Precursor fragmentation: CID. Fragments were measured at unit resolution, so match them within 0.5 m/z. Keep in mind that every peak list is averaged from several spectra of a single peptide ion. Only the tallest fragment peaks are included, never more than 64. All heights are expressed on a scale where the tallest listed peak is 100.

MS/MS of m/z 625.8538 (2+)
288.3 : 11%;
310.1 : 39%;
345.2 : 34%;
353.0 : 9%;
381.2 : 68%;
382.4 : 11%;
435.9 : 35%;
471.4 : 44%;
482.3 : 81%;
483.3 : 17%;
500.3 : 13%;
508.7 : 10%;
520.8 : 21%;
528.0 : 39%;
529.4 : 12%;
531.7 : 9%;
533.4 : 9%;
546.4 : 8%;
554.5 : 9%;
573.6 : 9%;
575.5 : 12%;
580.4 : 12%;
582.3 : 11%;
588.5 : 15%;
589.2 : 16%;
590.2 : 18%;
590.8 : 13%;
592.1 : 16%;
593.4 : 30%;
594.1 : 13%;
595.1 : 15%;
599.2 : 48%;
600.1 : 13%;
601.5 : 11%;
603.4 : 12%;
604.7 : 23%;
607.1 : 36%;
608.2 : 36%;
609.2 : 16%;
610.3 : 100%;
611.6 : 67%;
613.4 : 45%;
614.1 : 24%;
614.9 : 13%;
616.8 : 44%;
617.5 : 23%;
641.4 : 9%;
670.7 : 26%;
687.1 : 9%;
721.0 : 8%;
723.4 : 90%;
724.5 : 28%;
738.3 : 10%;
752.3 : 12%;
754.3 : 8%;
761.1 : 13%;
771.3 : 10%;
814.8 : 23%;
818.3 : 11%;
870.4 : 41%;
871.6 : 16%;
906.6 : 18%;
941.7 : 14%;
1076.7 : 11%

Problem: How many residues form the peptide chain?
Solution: It has 11 residues.

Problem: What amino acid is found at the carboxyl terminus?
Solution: Arginine, R.

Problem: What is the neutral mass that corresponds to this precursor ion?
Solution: Using (m/z − 1.00728) × 2, the mass is 1249.693 Da.

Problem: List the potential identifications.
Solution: Q[-17.0265]VVAFLQHGIR
Assignment confidence: 0.99

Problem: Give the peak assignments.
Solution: 610.3 y5, 723.4 y6, 482.3 y4, 381.2 b4, 616.8 p-H2O^2, 471.4 y8^2, 870.4 y7, 310.1 b3, 435.9 y7^2, 345.2 y3, 724.5 y6+i, 520.8 y9^2, 906.6 b8, 483.3 y4+i, 871.6 y7+i, 500.3 a5, 382.4 b4+i, 1076.7 b10, 288.3 y2, 641.4 b6

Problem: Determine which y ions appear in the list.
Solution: y2, y3, y4, y5, y6, y7, y8 and y9.

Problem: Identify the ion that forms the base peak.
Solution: The ion y5 accounts for m/z 610.3: the last 5 residues (QHGIR), charge 1+.